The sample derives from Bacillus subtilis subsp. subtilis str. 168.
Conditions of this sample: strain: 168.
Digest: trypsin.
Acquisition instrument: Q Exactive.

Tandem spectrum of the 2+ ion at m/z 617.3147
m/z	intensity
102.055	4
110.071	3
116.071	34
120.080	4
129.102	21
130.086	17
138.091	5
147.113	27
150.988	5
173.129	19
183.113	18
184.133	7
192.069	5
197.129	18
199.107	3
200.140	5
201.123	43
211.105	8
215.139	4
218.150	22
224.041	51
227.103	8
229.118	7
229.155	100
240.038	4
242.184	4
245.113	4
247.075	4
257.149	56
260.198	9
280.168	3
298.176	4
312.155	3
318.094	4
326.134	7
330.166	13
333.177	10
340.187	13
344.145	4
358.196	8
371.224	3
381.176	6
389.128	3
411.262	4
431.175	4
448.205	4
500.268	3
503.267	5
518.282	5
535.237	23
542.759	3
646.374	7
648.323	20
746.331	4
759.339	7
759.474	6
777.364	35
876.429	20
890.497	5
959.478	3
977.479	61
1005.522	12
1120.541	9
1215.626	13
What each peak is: {"y1 +K": 147.113, "y2 +A": 218.150, "y3 +D": 333.177, "y4 +D": 448.205, "y5 +S": 535.237, "y6 +I": 648.323, "y7 +E": 777.364, "y8 +V": 876.429, "y9 +T": 977.479, "y10 +E[+14.0157]": 1120.541, "b2 +IE[+14.0157]": 257.149, "b3 +T": 358.196, "y1-H2O": 129.102, "y1-NH3": 130.086, "y2-H2O": 200.140, "y2-NH3": 201.123, "y4-NH3": 431.175, "y9-H2O": 959.478, "b3-H2O": 340.187, "a2": 229.155, "internal E[+14.0157]T-H2O": 227.103, "internal VE": 229.118, "internal E[+14.0157]T": 245.113, "internal TVE-H2O": 312.155, "internal SDD": 318.094, "internal TVE": 330.166, "internal SDDA": 389.128, "immonium E": 102.055}
Possible sequences:
1. IE[+14.0157]TVEISDDAK (90%)
Calculated mass: 1232.6136 Da
Matched intensity: 64%
Cleavages seen: 10 of 10
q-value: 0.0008
Precursor neutral mass: 1232.615 Da
Order not fixed by the main ion series: none